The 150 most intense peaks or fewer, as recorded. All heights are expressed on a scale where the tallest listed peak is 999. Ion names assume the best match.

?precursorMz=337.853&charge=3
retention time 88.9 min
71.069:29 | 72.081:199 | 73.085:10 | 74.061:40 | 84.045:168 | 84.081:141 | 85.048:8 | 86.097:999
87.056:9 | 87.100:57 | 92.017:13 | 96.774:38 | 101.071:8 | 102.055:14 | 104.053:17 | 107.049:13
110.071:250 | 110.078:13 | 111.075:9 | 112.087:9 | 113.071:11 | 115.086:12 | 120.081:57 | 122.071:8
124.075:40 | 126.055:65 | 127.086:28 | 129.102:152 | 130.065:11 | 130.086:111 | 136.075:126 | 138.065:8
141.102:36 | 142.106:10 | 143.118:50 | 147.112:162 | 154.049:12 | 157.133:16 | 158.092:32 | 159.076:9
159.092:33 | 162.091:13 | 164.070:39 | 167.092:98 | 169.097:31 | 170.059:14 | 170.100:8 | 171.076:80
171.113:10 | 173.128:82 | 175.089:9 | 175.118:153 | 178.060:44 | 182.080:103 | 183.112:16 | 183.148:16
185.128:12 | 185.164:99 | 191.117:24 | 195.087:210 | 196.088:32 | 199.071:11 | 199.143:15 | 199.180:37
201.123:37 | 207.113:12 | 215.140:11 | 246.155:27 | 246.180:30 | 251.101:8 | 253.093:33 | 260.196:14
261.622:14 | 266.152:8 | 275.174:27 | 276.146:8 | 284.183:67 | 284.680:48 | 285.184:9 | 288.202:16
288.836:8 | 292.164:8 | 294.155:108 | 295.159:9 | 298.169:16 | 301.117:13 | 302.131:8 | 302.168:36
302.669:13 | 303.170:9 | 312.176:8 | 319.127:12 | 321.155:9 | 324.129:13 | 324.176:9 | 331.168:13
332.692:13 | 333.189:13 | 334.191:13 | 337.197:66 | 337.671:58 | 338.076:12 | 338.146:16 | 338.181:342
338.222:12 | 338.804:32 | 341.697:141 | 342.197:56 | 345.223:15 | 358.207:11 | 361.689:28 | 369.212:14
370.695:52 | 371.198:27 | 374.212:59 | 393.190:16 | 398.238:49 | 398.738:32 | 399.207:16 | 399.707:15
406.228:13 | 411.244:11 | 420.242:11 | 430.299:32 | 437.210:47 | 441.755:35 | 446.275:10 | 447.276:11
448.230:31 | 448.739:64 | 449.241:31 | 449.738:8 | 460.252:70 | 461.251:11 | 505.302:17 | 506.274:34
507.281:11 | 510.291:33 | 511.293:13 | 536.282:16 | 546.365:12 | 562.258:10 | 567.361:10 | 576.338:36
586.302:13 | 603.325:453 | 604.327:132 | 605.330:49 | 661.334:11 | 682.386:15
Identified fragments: 175.118 (y1 +R), 201.123 (b2 +SL), 369.212 (b4 +AP), 506.274 (b5 +H), 603.325 (b6 +P), 302.168 (b6++), 370.695 (b7++ +H), 158.092 (y1-NH3), 183.112 (b2-H2O), 361.689 (b7-H2O++), 173.128 (a2), 86.097 (imm. L/I), 110.071 (imm. H), 112.087 (imm. R-NH3), 87.100 (imm. L/I M+1), 111.075 (imm. H M+1), 302.669 (b6++ M+1), 303.170 (b6++ M+2), 371.198 (b7++ M+1), 507.281 (b5 M+1), 604.327 (b6 M+1), 605.330 (b6 M+2)
Proposed peptides:
1. SLAPHPHPR: moderate, 75%
2. another sequence or form: very weak, 25%
Neutral mass: 1010.537 Da

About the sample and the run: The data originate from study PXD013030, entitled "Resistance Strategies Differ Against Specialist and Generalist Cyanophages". The sample: organism: Synechococcus; treatment: cyanophage infection. Peptides were generated by digestion with trypsin. Spectra were acquired by HCD fragmentation; the instrument was Q Exactive.